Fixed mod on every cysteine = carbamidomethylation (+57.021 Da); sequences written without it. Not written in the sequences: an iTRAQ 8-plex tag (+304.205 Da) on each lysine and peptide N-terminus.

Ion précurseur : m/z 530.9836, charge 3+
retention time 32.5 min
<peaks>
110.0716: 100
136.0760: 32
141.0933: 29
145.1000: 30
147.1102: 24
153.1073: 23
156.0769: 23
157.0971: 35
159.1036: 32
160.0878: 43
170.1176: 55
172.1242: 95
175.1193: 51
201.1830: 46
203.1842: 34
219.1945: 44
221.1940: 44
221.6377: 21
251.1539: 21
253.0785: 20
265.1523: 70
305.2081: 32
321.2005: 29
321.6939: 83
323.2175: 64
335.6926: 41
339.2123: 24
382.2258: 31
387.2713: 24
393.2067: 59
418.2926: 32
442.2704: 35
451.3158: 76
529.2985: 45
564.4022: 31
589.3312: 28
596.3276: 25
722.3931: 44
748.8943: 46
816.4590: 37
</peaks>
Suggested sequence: HLN[Deamidated]DIQLK selected as M+1
Confidence: low
Other candidates: HLN[Deamidated]DIQ[Deamidated]LK (very low)
The extra dalton could be deamidation or an isotope peak.
Organism: Penaeus vannamei
Observed mass: 1589.929 Da (M+1 peak)
Peak annotations for the leading candidate:
<peaks>
110.0716: 100 <imm(H)>
136.0760: 32 <?>
141.0933: 29 <?>
145.1000: 30 <?>
147.1102: 24 <?>
153.1073: 23 <?>
156.0769: 23 <?>
157.0971: 35 <?>
159.1036: 32 <?>
160.0878: 43 <?>
170.1176: 55 <?>
172.1242: 95 <?>
175.1193: 51 <?>
201.1830: 46 <?>
203.1842: 34 <?>
219.1945: 44 <?>
221.1940: 44 <?>
221.6377: 21 <b1²⁺>
251.1539: 21 <?>
253.0785: 20 <?>
265.1523: 70 <?>
305.2081: 32 <?>
321.2005: 29 <?>
321.6939: 83 <?>
323.2175: 64 <?>
335.6926: 41 <b3²⁺>
339.2123: 24 <?>
382.2258: 31 <?>
387.2713: 24 <?>
393.2067: 59 <b4²⁺>
418.2926: 32 <?>
442.2704: 35 <b1>
451.3158: 76 <y1>
529.2985: 45 <?>
564.4022: 31 <y2>
589.3312: 28 <?>
596.3276: 25 <?>
722.3931: 44 <?>
748.8943: 46 <?>
816.4590: 37 <?>
</peaks>

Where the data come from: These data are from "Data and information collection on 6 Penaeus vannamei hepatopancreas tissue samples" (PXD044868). Sample organism: Penaeus vannamei. Protease used: trypsin. Instrument for these spectra: Q Exactive HF.